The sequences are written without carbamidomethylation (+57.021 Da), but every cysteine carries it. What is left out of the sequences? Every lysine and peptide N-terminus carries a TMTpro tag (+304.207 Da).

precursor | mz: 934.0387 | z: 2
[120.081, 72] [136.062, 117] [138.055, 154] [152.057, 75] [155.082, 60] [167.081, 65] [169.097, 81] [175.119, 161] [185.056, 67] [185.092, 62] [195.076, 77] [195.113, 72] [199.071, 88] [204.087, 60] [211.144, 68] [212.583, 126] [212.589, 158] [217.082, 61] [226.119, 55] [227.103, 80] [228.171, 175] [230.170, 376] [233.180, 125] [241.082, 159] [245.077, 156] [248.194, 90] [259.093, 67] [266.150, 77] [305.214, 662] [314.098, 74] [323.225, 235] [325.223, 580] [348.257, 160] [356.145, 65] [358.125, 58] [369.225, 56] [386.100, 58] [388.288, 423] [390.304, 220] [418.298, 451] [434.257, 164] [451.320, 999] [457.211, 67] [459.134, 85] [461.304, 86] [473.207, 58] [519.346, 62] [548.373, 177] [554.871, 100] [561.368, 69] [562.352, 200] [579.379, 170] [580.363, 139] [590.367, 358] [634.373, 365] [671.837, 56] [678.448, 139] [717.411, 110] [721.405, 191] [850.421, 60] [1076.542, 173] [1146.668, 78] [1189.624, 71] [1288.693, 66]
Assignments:
y1 +K 451.320
y2 +Q 579.379
y3 +V 678.448
y7 1146.668
b1 +I 418.298
b2 +T 519.346
b3 +D 634.373
b4 +S 721.405
b7 +PEE 1076.542
b8 +I 1189.624
b9 +V 1288.693
y2-H2O 561.368
y2-NH3 562.352
a1 390.304
int PEE 356.145
whole tag 305.214
Shortlist:
1. ITDSPEEIVQK | confident
Molecular formula: C70[13C]14H141N15[15N]4O27; Calculated monoisotopic mass: 1866.0595 Da; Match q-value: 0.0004; Protein: Tryptophan--tRNA ligase, mitochondrial (Wars2, Q9CYK1); Location: 240-250; Neutral mass: 1866.063 Da

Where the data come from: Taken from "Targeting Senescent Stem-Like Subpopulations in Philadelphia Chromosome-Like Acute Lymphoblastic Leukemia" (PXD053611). Sample origin: Mus musculus. The sample: run type: fraction series; material: leukemia cells from xenograft; health: CRLF2-rearranged Ph-like B-cell acute lymphoblastic leukemia; treatment: ruxolitinib in vivo; extract: TiO2 phosphopeptide enrichment; mixed channels: ruxolitinib 0, 3, 7, 28, 56 days in two xenograft models; fraction: 19. Digestion enzyme: trypsin. Acquired on Q Exactive HF with HCD.